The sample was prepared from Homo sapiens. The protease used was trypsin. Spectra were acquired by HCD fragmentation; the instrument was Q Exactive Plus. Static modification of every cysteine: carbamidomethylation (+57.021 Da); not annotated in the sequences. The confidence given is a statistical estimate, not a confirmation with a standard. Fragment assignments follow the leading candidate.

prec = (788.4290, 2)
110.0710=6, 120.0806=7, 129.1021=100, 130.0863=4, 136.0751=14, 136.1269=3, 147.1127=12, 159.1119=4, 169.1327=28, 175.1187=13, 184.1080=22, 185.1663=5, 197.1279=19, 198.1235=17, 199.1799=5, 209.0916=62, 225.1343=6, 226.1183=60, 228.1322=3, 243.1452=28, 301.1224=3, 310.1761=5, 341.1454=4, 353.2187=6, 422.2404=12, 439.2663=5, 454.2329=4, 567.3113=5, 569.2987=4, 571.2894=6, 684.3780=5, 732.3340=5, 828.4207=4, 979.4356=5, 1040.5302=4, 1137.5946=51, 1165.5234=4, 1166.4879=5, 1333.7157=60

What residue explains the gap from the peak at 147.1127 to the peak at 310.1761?
Gap: 163.0634 | Match: tyrosine (Y) | Residue mass: 163.0633

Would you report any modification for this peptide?
No, nothing to report.

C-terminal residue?
It is lysine (K).

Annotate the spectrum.
147.11  y1
310.18  y2
571.29  y4
684.38  y5
1137.59  y9
569.30  y9++
1333.72  y11
243.15  b2
439.27  b4
129.10  y1-H2O
130.09  y1-NH3
225.13  b2-H2O
226.12  b2-NH3
422.24  b4-NH3
169.13  internal-PV-CO
197.13  internal-PV
228.13  internal-IN
341.15  internal-PDQ
454.23  internal-PDQI
567.31  internal-PDQII
120.08  imm(F)
136.08  imm(Y)

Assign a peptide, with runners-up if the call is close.
  NKPVPDQIINFYK: firm

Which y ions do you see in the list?
y1, y2, y4, y5, y9 and y11.